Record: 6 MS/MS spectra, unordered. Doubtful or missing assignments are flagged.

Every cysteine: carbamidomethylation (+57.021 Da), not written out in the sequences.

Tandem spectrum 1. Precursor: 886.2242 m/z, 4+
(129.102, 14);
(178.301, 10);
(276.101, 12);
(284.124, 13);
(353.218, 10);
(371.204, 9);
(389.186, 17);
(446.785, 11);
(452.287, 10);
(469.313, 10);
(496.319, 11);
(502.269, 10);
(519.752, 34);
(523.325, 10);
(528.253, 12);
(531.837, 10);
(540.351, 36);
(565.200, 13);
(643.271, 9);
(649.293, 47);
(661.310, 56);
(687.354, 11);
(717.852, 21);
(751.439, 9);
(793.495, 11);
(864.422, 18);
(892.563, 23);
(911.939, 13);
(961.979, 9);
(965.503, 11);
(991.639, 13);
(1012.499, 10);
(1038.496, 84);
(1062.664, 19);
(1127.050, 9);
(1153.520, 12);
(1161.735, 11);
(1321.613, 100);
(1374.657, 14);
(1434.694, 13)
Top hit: no confident match

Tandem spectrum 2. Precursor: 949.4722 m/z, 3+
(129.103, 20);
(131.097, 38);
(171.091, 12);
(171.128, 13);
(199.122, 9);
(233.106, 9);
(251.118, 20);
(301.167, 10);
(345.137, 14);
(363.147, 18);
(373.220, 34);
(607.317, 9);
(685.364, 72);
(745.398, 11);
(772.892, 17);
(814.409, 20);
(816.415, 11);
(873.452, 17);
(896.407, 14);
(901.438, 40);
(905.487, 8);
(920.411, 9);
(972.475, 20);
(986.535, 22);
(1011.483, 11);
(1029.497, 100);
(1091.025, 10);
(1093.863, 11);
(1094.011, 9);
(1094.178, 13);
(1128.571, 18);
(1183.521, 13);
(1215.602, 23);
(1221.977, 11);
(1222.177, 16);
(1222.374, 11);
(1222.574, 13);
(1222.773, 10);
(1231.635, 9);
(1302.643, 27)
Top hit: KIDM(+15.99)QLQLSSAANQSSVGASEPSQPTR (0.99)
Annotation: {"int. GASE": 345.137, "y3+": 373.220, "b11-H2O++": 607.317, "y6+": 685.364, "b6+": 745.398, "b14++": 772.892, "y7+": 814.409, "b15++": 816.415, "b7+": 873.452, "y8+": 901.438, "y9+": 972.475, "b8+": 986.535, "y10-H2O+": 1011.483, "y10+": 1029.497, "y11+": 1128.571, "y12+": 1215.602, "b11+": 1231.635}

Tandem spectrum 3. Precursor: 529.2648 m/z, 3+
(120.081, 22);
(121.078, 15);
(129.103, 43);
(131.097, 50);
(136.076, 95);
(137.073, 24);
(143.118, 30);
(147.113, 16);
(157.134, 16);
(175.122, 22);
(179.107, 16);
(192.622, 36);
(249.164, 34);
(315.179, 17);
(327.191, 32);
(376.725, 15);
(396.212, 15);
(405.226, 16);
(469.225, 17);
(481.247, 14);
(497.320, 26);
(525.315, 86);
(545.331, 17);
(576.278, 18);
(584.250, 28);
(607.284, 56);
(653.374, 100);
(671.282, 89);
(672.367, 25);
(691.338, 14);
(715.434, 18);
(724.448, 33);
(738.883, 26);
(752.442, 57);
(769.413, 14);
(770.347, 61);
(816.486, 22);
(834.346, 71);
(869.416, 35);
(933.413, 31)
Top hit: GRTPIQVYSDFM(+15.99)R (0.99)
Annotation: {"Imm-F": 120.081, "Imm-Y": 136.076, "y1+": 175.122, "b3+": 315.179, "b6++": 327.191, "b7++": 376.725, "y3-CH4SO+": 405.226, "y3+": 469.225, "a5+": 497.320, "b5+": 525.315, "y4+": 584.250, "y5-CH4SO+": 607.284, "b6+": 653.374, "y5+": 671.282, "a7+": 724.448, "b7+": 752.442, "y6-CH4SO+": 770.347, "y6+": 834.346, "y7-CH4SO+": 869.416, "y7+": 933.413}

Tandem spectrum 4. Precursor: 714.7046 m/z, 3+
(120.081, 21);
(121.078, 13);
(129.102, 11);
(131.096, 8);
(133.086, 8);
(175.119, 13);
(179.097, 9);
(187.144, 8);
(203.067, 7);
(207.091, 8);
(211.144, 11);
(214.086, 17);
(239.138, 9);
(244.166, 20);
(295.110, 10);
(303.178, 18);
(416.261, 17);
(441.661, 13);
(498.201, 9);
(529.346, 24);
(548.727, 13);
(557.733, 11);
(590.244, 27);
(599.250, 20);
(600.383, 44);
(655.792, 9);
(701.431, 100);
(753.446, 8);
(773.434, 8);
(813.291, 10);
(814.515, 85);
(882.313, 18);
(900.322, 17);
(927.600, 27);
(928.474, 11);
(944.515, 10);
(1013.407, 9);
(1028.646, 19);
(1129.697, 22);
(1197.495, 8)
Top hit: FM(+15.99)CETQSLTTLITAILQR (0.99)
Annotation: {"Imm-F": 120.081, "y1+": 175.119, "b2+": 295.110, "y2+": 303.178, "y3+": 416.261, "y4+": 529.346, "y5+": 600.383, "y6+": 701.431, "b6+": 813.291, "y7+": 814.515, "b7-H2O+": 882.313, "b7+": 900.322, "y8+": 927.600, "b8+": 1013.407, "y9+": 1028.646, "y10+": 1129.697, "b10-H2O+": 1197.495}

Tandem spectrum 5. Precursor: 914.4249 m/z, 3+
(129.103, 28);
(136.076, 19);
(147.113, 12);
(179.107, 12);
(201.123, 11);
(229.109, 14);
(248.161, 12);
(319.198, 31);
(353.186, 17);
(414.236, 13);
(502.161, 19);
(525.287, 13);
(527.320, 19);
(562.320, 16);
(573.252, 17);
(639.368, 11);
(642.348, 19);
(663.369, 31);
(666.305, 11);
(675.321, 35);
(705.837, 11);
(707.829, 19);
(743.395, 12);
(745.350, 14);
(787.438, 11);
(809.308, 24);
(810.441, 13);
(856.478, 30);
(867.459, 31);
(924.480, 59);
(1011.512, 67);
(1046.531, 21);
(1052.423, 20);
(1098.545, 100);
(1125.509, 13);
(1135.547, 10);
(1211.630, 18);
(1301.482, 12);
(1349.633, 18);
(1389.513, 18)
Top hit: AKDVLDTLGSS(+79.97)M(+15.99)TDLSSGGFTSGVATK (0.45); alternatively AKDVLDTLGS(+79.97)SM(+15.99)TDLSSGGFTSGVATK (0.40); alternatively AKDVLDTLGSSM(+15.99)T(+79.97)DLSSGGFTSGVATK (0.10)
Annotation (best match): {"y1-H2O+": 129.103, "y1+": 147.113, "y4-NH3++": 201.123, "y2+": 248.161, "y3+": 319.198, "b4+": 414.236, "b5+": 527.320, "y6+": 562.320, "b6+": 642.348, "y7+": 663.369, "y15-NH3++": 705.837, "b7+": 743.395, "y8+": 810.441, "b8+": 856.478, "y9+": 867.459, "y10+": 924.480, "y11+": 1011.512, "y12+": 1098.545, "y13+": 1211.630}

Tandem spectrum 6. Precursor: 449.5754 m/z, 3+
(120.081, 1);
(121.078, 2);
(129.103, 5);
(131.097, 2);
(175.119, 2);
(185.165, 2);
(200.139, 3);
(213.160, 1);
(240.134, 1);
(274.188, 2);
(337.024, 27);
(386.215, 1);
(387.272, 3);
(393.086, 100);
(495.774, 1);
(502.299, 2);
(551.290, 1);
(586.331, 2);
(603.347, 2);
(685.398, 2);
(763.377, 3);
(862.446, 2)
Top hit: unassigned

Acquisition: The sample was sourced from Arabidopsis thaliana. Spectra were acquired on Orbitrap Fusion Lumos.